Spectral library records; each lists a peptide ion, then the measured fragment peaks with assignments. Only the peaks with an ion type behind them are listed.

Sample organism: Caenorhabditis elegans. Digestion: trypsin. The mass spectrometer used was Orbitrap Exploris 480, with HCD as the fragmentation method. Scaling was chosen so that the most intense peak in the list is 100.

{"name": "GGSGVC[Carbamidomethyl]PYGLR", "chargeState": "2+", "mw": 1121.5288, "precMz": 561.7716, "ions": {"765.368": [100, "y6+"],"605.338": [89, "y5+"],"136.075": [65, "imm Y"],"133.042": [46, "imm C(cam)"],"383.187": [25, "y6++"],"175.118": [22, "y1+"],"241.091": [18, "b4-H2O+"],"259.102": [12, "b4+"],"921.457": [11, "y8+"]}}
ID confidence: 99%

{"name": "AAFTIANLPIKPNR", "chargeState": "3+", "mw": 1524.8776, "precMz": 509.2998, "ions": {"120.080": [100, "imm F"],"724.441": [58, "y6+"],"568.348": [26, "y10++"],"618.869": [21, "y11++"],"511.806": [20, "y9++"],"362.727": [17, "y6++"],"221.128": [13, "FT-CO internal"],"187.143": [13, "TI-CO internal"],"143.081": [13, "b2+"],"386.212": [12, "y3+"],"299.171": [11, "IAN internal"],"1022.605": [10, "y9+"],"514.304": [10, "y4+"],"951.582": [9, "y8+"],"692.405": [9, "y12++"],"175.119": [8, "y1+"],"215.137": [8, "TI internal"],"837.521": [7, "y7+"],"231.111": [7, "FT-H2O internal"],"683.902": [7, "y12-NH3++"],"186.088": [7, "AN internal"],"476.286": [6, "y8++"],"249.122": [6, "FT internal"]}}
ID confidence: 99%

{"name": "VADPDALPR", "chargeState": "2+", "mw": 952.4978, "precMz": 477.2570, "ions": {"668.369": [100, "y6+"],"334.689": [54, "y6++"],"143.117": [44, "a2+"],"171.112": [36, "b2+"],"456.291": [34, "y4+"],"783.396": [33, "y7+"],"571.315": [23, "y5+"],"854.434": [20, "y8+"],"175.118": [16, "y1+"],"286.138": [15, "b3+"],"272.170": [13, "y2+"],"185.091": [12, "DP-CO internal"],"385.254": [8, "y3+"],"392.202": [8, "y7++"],"213.086": [7, "DP internal"],"468.245": [6, "precursor-H2O++"],"284.124": [5, "ADP internal"],"255.143": [4, "y2-NH3+"],"277.156": [4, "y5-H2O++"],"328.112": [4, "DPD internal"],"258.143": [4, "a3+"],"158.091": [3, "y1-NH3+"]}}
ID confidence: 99%

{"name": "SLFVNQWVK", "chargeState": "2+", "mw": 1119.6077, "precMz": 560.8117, "ions": {"173.128": [100, "a2+"],"120.080": [50, "imm F"],"920.494": [40, "y7+"],"201.122": [35, "b2+"],"674.358": [29, "y5+"],"773.427": [28, "y6+"],"147.112": [21, "y1+"],"219.148": [18, "FV-CO internal"],"129.101": [13, "y1-H2O+"],"543.293": [12, "b5-H2O+"],"130.086": [11, "y1-NH3+"],"348.191": [9, "b3+"],"243.107": [8, "NQ internal"],"414.212": [8, "QWV internal"],"159.091": [7, "imm W"],"528.254": [6, "VNQW internal"],"429.187": [6, "NQW internal"],"342.176": [5, "VNQ internal"],"489.246": [4, "FVNQ internal"],"246.179": [4, "y2+"],"247.144": [4, "FV internal"],"657.331": [4, "y5-NH3+"]}}
ID confidence: 99%

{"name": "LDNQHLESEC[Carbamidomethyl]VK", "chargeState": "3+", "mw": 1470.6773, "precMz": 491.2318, "ions": {"679.800": [100, "y11++"],"622.285": [53, "y5+"],"864.406": [47, "y7+"],"501.237": [36, "y8++"],"751.327": [36, "y6+"],"671.289": [33, "y11-NH3++"],"1001.466": [29, "y8+"],"201.122": [26, "a2+"],"147.112": [22, "y1+"],"556.754": [21, "y9-NH3++"],"129.101": [20, "y1-H2O+"],"229.117": [18, "b2+"],"613.775": [14, "y10-NH3++"],"495.189": [14, "DNQH internal"],"406.212": [14, "y3+"],"130.085": [14, "y1-NH3+"],"133.043": [13, "imm C(cam)"],"670.796": [12, "y11-H2O++"],"608.275": [10, "b5+"],"556.258": [9, "y9-H2O++"],"246.180": [8, "y2+"],"380.166": [8, "NQH internal"],"663.284": [8, "b11++"],"230.076": [6, "DN internal"],"733.312": [6, "y6-H2O+"],"251.149": [5, "HL internal"],"243.107": [5, "NQ internal"],"217.080": [5, "ES internal"]}}
ID confidence: 99%

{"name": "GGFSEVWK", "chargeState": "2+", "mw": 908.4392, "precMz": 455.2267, "ions": {"120.080": [100, "imm F"],"648.332": [43, "y5+"],"129.102": [19, "y1-H2O+"],"333.190": [19, "y2+"],"147.112": [12, "y1+"],"177.101": [9, "GF-CO internal"],"159.091": [8, "imm W"],"130.086": [8, "y1-NH3+"],"561.300": [8, "y4+"],"316.149": [8, "SEV internal"],"795.398": [6, "y6+"],"432.258": [6, "y3+"],"398.204": [5, "y6++"],"207.112": [4, "FS-CO internal"],"235.107": [3, "FS internal"],"201.123": [3, "EV-CO internal"],"217.080": [3, "SE internal"],"417.710": [3, "y7-H2O++"],"502.224": [2, "SEVW internal"],"262.117": [2, "b3+"],"229.118": [2, "EV internal"],"389.695": [2, "y6-NH3++"],"205.096": [2, "GF internal"],"286.156": [2, "VW internal"]}}
ID confidence: 99%